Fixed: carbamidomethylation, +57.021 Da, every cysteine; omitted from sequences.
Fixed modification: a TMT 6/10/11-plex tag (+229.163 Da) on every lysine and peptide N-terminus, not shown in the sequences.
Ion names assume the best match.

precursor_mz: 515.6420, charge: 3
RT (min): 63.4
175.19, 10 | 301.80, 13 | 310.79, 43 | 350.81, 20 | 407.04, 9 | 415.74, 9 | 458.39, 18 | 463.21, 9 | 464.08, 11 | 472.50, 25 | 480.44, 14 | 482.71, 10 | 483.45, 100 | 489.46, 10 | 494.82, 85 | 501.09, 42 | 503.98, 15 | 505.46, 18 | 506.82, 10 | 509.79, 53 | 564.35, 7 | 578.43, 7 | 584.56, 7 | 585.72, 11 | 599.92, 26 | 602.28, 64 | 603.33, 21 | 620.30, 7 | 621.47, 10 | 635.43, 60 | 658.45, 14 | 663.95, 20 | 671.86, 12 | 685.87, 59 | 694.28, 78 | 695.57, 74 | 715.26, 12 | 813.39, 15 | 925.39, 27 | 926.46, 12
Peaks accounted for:
175.19	y1
602.28	y6
301.80	y6^2
715.26	y7
925.39	y9
584.56	y11^2
464.08	b2
620.30	b3
310.79	b3^2
415.74	b5^2
472.50	b6^2
564.35	b8^2
599.92	b9^2
635.43	b10^2
685.87	b11^2
813.39	b5-NH3
463.21	y9^2 or b6-H2O^2
509.79	p-H2O^3
603.33	y6 M+1
926.46	y9 M+1
Candidate: FSRPLLPSAATR
Est. probability: 99%
Next best: n/a
Formula: C67[13C]4H118N19[15N]O18; Precursor mass error: +0.3 ppm; Intensity explained: 46%; Bonds covered: 9 of 11; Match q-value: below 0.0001; From protein: PH and SEC7 domain-containing protein 1 (Psd, Q5DTT2); Residues: 886-897; Taxon: Mus musculus; Precursor neutral mass: 1543.904 Da

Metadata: Origin (species): Mus musculus. Proteins were subjected to digestion with trypsin. Fragmentation technique: CID. Fragment tolerance: 0.5 m/z.